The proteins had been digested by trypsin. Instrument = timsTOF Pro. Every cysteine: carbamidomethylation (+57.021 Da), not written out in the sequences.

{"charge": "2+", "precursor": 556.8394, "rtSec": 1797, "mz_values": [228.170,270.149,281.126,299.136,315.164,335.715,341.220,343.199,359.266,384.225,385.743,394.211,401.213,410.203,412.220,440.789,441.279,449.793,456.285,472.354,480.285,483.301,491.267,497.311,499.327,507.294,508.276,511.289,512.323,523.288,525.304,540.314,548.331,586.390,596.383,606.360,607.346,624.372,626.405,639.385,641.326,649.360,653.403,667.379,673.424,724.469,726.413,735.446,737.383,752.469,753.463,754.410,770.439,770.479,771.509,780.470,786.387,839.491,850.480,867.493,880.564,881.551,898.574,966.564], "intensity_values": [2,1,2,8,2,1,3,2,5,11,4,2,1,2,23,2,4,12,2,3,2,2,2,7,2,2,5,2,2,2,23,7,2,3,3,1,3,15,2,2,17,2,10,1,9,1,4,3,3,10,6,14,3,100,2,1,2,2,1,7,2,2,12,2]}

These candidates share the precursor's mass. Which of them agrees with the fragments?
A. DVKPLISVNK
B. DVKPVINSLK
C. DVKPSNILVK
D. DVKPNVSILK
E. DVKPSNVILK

Which one? C, DVKPSNILVK. Matching b and y ions: 9 for A, 8 for B, 14 for C, 8 for D and 11 for E.

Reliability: near certain
Fragment assignments:
- 770.48: y7
- 525.30: internal PSNIL
- 412.22: internal PSNI
- 641.33: b6
- 624.37: internal PSNILV
- 754.41: b7
- 449.79: y8++
- 898.57: y8
- 752.47: y7-H2O
- 673.42: y6
- 299.14: internal PSN
- 867.49: b8
- 359.27: y3
- 385.74: y7++
- 726.41: a7
- 441.28: y8-NH3++
- 586.39: y5
- 472.35: y4
- 737.38: b7-NH3
- 341.22: internal NIL
- 966.56: b9
- 881.55: y8-NH3
- 281.13: internal PSN-H2O
- 315.16: internal SNI
- 499.33: y9++
- 548.33: parent-NH3++
- 228.17: y2-H2O
- 880.56: y8-H2O
- 440.79: y8-H2O++
- 343.20: b3